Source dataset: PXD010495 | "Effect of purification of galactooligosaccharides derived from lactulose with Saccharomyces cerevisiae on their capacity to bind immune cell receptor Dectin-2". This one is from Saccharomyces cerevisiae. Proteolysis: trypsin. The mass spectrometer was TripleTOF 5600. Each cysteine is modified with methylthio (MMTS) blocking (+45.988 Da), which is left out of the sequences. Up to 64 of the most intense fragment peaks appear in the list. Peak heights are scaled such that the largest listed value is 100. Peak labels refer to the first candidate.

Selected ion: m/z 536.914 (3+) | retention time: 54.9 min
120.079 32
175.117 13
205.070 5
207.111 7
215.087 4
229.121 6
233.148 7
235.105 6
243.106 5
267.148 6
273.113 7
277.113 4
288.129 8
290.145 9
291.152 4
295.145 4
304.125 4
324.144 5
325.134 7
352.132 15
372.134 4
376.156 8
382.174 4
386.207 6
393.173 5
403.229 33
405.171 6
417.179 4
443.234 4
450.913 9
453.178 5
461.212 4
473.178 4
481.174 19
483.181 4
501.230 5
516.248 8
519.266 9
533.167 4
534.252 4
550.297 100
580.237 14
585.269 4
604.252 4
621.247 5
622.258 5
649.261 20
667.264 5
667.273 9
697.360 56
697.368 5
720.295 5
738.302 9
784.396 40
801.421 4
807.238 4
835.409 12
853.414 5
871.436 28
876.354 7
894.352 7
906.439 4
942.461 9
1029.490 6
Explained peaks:
175.117: y1 +R
290.145: y2 +D
403.229: y3 +L
550.297: y4 +F
697.368: y5 +F
784.396: y6 +S
871.436: y7 +S
942.461: y8 +A
1029.490: y9 +S
352.132: b3 +M(+15.99)GF
481.174: b4 +E
580.237: b5 +V
667.273: b6 +S
738.302: b7 +A
386.207: y3-NH3
853.414: y7-H2O
649.261: b6-H2O
720.295: b7-H2O
894.352: b9-H2O
324.144: a3
453.178: a4
207.111: internal SF-CO
235.105: internal SF
267.148: internal FF-CO
295.145: internal FF
382.174: internal SFF
393.173: internal ASSF
120.079: imm(F)
Peptide: M(+15.99)GFEVSASSFFLDR
Reliability: 99%
PTMs: oxidation on M1 | Molecular formula: C72H105N17O23S | Matched intensity: 63% | Backbone bonds with an ion: 11 of 13 | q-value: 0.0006 | Protein's organism: Saccharomyces cerevisiae | Neutral mass: 1607.720 Da